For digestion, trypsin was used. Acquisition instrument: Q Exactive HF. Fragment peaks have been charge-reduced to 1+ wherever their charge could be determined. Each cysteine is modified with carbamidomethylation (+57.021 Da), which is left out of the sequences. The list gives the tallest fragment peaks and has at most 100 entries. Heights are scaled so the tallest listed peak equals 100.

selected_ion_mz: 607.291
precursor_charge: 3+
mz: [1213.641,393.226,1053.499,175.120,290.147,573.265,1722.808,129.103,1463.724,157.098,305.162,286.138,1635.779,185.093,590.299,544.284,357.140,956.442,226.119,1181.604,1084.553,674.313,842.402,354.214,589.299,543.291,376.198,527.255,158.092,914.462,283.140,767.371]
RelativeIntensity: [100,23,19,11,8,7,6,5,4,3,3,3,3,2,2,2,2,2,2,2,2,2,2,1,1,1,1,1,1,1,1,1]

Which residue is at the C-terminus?
It is arginine (R).

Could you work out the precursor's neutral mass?
Neutral mass = 3 × (m/z − 1.00728) = 1818.851 Da.

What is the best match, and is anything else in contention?
1. PSGDGPQKPGGPATPADDR [high, 99%]

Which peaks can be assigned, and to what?
175.12 → y1+
290.15 → y2+
573.27 → y5+
674.31 → y6+
842.40 → y8+
956.44 → y10+
1053.50 → y11+
527.26 → y11++
1181.60 → y12+
1463.72 → y15+
1635.78 → y17+
1722.81 → y18+
185.09 → b2+
357.14 → b4+
767.37 → b8+
158.09 → y1-NH3+
157.10 → a2+
226.12 → int. GPA
283.14 → int. GPQ
354.21 → int. PQK

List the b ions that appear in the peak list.
b2, b4 and b8.

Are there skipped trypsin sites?
No missed cleavages.

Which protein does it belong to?
Chaplin domain-containing protein (SRIMR7_33170, A0ABY3Z9N9), residues 177 to 195.